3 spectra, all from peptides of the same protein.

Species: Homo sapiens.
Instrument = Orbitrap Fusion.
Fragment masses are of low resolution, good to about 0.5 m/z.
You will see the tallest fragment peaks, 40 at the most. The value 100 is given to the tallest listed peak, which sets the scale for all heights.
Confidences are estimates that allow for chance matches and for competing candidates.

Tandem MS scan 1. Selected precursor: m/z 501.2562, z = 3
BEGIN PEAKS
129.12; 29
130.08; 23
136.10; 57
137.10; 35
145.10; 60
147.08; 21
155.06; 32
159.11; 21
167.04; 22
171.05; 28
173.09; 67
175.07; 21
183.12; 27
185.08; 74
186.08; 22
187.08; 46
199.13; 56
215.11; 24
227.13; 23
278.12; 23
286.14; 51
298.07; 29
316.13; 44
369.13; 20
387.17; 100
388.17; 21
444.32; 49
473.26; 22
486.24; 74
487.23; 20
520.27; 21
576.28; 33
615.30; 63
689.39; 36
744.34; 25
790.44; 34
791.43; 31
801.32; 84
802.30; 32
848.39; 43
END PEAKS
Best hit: TALINSTGEEVAMR[Label:13C(6)15N(4)]
Probability correct: 99%
Peaks accounted for: a2 = 145.10, b2-H2O = 155.06, y1-H2O = 167.04, b2 = 173.09, y1 = 185.08, b3 = 286.14, y2-H2O = 298.07, y2 = 316.13, y3-H2O = 369.13, y3 = 387.17, y3 isotope = 388.17, b9++ = 444.32, y4 = 486.24, y4 isotope = 487.23, y5 = 615.30, y6 = 744.34, y7 = 801.32, y7 isotope = 802.30

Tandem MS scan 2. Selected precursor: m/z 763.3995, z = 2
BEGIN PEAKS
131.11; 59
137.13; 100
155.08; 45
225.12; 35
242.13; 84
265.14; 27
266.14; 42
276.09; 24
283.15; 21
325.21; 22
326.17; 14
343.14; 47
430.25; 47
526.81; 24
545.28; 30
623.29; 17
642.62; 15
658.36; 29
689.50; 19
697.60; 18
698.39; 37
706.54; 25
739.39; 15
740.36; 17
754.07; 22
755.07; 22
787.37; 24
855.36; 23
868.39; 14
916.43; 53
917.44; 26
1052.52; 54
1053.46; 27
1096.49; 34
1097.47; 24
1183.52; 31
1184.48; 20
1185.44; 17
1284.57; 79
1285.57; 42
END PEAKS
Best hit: LQTMK[Label:13C(6)15N(2)]EELDFQK[Label:13C(6)15N(2)]
Probability correct: 99%
Peaks accounted for: y1-H2O = 137.13, y1 = 155.08, b2-NH3 = 225.12, b2 = 242.13, y2-H2O = 265.14, y2-NH3 = 266.14, y2 = 283.15, b3-H2O = 325.21, b3 = 343.14, y3 = 430.25, y8++ = 526.81, y4 = 545.28, y5 = 658.36, b6 = 739.39, y6 = 787.37, b7 = 868.39, y7 = 916.43, y7 isotope = 917.44, y8 = 1052.52, y8 isotope = 1053.46, b9 = 1096.49, b9 isotope = 1097.47, y9 = 1183.52, y9 isotope = 1184.48, y10 = 1284.57, y10 isotope = 1285.57

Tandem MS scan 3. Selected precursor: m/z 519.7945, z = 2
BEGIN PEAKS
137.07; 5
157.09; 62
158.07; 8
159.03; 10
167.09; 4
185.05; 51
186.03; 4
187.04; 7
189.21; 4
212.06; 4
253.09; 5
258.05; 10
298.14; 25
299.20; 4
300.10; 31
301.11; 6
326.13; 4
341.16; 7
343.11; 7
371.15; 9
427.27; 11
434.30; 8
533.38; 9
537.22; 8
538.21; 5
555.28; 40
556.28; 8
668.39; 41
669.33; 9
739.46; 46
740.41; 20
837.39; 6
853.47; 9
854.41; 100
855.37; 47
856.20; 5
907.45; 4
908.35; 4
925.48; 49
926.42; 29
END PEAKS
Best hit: LADALQELR[Label:13C(6)15N(4)]
Probability correct: 99%
Peaks accounted for: a2 = 157.09, y1 or b2 = 185.05, y2 = 298.14, b3 = 300.10, a4 = 343.11, b4 = 371.15, y3 = 427.27, y4-H2O = 537.22, y4 = 555.28, y4 isotope = 556.28, y5 = 668.39, y5 isotope = 669.33, y6 = 739.46, y6 isotope = 740.41, y7 = 854.41, y7 isotope = 855.37, y8-H2O = 907.45, y8-NH3 = 908.35, y8 = 925.48, y8 isotope = 926.42

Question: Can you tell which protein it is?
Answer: Prelamin-A/C (LMNA, P02545).

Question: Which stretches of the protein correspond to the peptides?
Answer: LQTMKEELDFQK (197-208), LADALQELR (241-249), TALINSTGEEVAMR (528-541).

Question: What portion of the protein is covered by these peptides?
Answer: The peptides cover 35 of the 664 residues, i.e. 5%.